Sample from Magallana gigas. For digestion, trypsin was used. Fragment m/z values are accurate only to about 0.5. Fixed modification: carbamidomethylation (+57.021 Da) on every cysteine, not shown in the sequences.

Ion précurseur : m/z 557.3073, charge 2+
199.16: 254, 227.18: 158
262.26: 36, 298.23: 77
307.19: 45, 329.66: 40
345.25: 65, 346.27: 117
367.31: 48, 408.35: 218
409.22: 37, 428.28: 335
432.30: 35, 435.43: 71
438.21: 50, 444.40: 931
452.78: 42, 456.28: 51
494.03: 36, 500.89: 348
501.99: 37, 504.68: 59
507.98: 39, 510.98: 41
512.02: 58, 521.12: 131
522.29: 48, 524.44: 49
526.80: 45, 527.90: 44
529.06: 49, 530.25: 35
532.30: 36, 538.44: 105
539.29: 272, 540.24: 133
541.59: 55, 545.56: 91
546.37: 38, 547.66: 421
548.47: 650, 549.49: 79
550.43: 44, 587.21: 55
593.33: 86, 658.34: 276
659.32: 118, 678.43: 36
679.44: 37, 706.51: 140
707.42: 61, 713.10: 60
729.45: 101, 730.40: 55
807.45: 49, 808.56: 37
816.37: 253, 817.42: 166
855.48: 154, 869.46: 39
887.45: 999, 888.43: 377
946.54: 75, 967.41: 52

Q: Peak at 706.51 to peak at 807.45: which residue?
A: A residue mass of 101.05, that of threonine (T), matches the observed gap of 100.94.

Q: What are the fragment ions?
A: {"y2 +CK": 307.19, "y3 +T": 408.35, "y5 +HI": 658.34, "y5(2+)": 329.66, "y6 +A": 729.45, "y7 +S": 816.37, "y8 +A": 887.45, "y8(2+)": 444.40, "y9(2+) +I": 500.89, "b2 +II": 227.18, "b3 +A": 298.23, "b5 +SA": 456.28, "b6 +H": 593.33, "b7 +I": 706.51, "b8 +T": 807.45, "b9 +C": 967.41, "y8-H2O": 869.46, "b4-H2O": 367.31, "b5-H2O": 438.21, "a2": 199.16, "a7": 678.43, "prec-H2O(2+)": 548.47, "y3 iso1": 409.22, "y5 iso1": 659.32, "b7 iso1": 707.42, "y6 iso1": 730.40, "y7 iso1": 817.42, "y8 iso1": 888.43}

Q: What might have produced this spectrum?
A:
- IIASAHITCK (prob. 99%)

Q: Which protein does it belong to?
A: Zinc transporter 1 (A0A8W8N332), residues 316 to 325; it is shared, with other genes numbering 3.

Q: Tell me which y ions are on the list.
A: y2, y3, y5, y6, y7, y8 and y9.